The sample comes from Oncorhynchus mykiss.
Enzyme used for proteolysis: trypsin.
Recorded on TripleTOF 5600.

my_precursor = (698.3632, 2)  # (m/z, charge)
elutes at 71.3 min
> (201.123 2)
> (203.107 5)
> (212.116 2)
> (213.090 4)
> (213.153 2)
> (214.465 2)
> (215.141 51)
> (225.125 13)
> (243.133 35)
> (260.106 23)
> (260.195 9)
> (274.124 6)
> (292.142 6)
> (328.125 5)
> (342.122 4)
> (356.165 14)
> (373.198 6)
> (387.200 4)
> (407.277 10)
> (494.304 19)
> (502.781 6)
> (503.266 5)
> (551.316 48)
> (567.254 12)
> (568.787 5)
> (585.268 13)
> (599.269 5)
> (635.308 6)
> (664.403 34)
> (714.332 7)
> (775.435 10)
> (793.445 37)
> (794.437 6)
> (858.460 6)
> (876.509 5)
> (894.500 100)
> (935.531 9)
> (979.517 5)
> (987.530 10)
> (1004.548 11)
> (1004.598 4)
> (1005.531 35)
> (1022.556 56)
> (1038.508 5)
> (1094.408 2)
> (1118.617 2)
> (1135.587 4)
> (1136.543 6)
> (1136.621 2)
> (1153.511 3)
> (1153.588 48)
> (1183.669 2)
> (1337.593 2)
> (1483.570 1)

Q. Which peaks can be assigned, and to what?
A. y8 894.500, y9 1022.556, a2 215.141, y5 551.316, y10 1153.588, y7 793.445, b2 243.133, y9-NH3 1005.531, y6 664.403, int MQ 260.106, y4 494.304, b3-H2O 356.165, b2-H2O 225.125, b5-H2O 585.268, y9-H2O 1004.548, y7-H2O 775.435, y2 260.195, b10 1136.543, y9-H2O++ 502.781, y10-NH3++ 568.787, y9-NH3++ 503.266, y10-H2O 1135.587

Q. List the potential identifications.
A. {"ELMQTELGSFLK": "99%"}

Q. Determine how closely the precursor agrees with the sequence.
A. Using the theoretical m/z of 698.3631, one obtains an error of +0.2 ppm.

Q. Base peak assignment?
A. m/z 894.500 is due to y8, that is, the last 8 residues (TELGSFLK), charge 1+.